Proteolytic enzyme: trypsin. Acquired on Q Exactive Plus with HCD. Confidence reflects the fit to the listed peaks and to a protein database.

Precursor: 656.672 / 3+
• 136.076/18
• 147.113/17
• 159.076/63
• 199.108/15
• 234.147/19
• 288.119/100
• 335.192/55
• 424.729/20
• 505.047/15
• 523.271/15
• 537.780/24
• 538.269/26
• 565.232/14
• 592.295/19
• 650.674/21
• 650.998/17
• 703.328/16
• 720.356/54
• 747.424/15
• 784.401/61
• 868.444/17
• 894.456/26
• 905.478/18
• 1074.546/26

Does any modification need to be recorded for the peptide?
None to report.

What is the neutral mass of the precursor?
M = (m/z − 1.00728) × 3 = 1966.994 Da.

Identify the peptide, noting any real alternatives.
1. SAELHDKLPEKQAADTSK (prob. 0.99)

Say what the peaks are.
147.113  y1
234.147  y2
335.192  y3
592.295  y6
720.356  y7
424.729  y8²⁺
1074.546  y10
537.780  y10²⁺
784.401  y14²⁺
905.478  y16²⁺
159.076  b2
288.119  b3
538.269  b5
894.456  b8
703.328  y7-NH3
650.674  prec-H2O³⁺
650.998  prec-NH3³⁺

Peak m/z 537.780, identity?
Peak at m/z 537.780, assigned y10²⁺: the last 10 residues (PEKQAADTSK), charge 2+.